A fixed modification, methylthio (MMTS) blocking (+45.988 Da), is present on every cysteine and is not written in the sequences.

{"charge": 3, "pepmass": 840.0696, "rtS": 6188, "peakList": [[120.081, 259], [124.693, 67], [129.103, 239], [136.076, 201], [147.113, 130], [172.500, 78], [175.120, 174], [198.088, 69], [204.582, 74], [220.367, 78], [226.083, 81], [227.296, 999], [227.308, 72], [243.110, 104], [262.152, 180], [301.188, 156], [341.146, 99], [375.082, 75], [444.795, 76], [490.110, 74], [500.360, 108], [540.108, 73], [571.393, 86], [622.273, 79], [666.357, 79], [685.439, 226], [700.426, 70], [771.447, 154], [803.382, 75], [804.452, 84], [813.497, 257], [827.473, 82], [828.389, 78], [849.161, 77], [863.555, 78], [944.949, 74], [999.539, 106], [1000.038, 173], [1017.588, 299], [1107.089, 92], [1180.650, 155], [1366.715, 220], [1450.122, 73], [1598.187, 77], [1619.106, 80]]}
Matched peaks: 120.081 = imm. F, 136.076 = imm. Y, 175.120 = y1, 226.083 = b2-NH3, 243.110 = b2, 375.082 = b3-NH3, 490.110 = b4-NH3, 500.360 = y4, 571.393 = y5, 685.439 = y6, 804.452 = y14^2, 813.497 = y7, 1017.588 = y9, 1180.650 = y10, 1366.715 = y12
Suggested sequence: QNCDQFEKLGEYGFQNALIVR
Assignment confidence: almost certain
Mods: only the fixed ones | Calculated mass: 2517.1781 Da | Mass error: +3.5 ppm | Explained intensity: 38% | Bond coverage: 10 of 20 | Organism: Bos taurus | Observed mass: 2517.187 Da | Order not fixed by the main ion series: Q1-N2, C3-E7, K8-L9, G10-E11, G13-F14, L18-V20

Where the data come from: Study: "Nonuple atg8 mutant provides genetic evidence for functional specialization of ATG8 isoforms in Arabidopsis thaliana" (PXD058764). In terms of species, the sample is from Arabidopsis thaliana. Sample details: strain: Col-0; material: seedlings, 7-day-old; extract: streptavidin pull-down of biotinylated proteins, on-bead trypsin digest. Peptides were generated by digestion with trypsin. Instrument: Orbitrap Exploris 480; fragmentation: HCD.